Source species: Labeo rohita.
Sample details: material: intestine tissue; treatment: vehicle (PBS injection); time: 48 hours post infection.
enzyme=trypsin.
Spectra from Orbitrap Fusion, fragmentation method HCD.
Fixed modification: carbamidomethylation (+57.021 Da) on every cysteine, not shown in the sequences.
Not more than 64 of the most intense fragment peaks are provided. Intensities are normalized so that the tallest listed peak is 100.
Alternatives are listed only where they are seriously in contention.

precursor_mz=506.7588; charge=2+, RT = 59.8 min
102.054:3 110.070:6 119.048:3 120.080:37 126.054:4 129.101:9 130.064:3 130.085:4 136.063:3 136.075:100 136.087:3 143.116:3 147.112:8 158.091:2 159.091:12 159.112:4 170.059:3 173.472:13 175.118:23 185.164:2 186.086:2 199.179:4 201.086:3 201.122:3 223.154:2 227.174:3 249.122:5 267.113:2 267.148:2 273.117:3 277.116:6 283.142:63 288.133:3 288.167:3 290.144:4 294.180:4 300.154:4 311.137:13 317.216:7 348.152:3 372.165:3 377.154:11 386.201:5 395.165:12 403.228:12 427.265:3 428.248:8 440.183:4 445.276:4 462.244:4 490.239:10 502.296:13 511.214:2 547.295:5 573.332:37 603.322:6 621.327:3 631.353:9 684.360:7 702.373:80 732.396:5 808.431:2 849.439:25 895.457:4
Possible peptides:
#1 YFEAVLDR - 99%
Mods: none; Chemical formula: C47H69N11O14; Calculated mass: 1011.5025 Da; Matched intensity: 69%; Backbone bonds with an ion: 7 of 7; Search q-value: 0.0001; Protein's organism: Labeo rohita; Precursor neutral mass: 1011.503 Da
Explained peaks:
imm. E: 102.054
imm. F: 120.080
imm. Y: 136.075
y1-NH3: 158.091
y1: 175.118
internal EA: 201.086
internal FE-CO: 249.122
y2-NH3: 273.117
internal FE: 277.116
a2: 283.142
y2: 290.144
internal EAV: 300.154
b2: 311.137
internal FEA: 348.152
y3-NH3: 386.201
y3: 403.228
b3: 440.183
y4: 502.296
b4: 511.214
y5: 573.332
y6-H2O: 684.360
y6: 702.373
y7: 849.439
Probably co-isolated: EQHIIYTWQGLK [z=3] - y1 147.112, y3 317.216, b3 395.165, y4 445.276, b5 621.327, y5 631.353, y6 732.396, y7 895.457